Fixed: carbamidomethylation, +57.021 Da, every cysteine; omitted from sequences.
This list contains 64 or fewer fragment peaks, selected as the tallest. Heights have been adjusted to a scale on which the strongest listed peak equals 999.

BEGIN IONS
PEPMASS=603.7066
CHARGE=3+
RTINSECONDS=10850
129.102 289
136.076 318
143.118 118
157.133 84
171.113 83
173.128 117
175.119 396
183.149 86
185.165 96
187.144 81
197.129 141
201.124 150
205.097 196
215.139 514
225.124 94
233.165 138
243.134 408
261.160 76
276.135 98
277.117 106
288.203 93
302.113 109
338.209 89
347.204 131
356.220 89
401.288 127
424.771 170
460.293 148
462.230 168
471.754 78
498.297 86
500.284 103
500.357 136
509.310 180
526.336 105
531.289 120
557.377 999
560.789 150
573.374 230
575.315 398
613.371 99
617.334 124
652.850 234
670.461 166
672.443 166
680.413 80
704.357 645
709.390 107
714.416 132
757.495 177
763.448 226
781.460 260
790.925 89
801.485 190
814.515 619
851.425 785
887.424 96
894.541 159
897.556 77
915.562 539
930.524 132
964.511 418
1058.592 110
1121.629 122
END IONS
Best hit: KIVANPGTITGSIGVILR 99%
Intensity explained: 35% | Backbone bonds with an ion: 12 of 17 | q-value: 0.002 | Neutral mass: 1808.098 Da | Termini: one end was not made by the enzyme | Residues whose order the peaks leave open: K1-N5, P6-G7
Peak assignments:
mz,ion
175.119,y1
288.203,y2
401.288,y3
498.297,b10^2
500.357,y4
509.310,b5-NH3
526.336,b5
557.377,y5
670.461,y6
680.413,b7
757.495,y7
763.448,b8-H2O
781.460,b8
814.515,y8
894.541,b9
897.556,y9-H2O
915.562,y9
1121.629,b12-H2O

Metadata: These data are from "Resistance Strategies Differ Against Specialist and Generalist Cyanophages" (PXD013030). Protein digestion was performed with trypsin. The peptide ions were fragmented by HCD; the mass spectrometer was Q Exactive.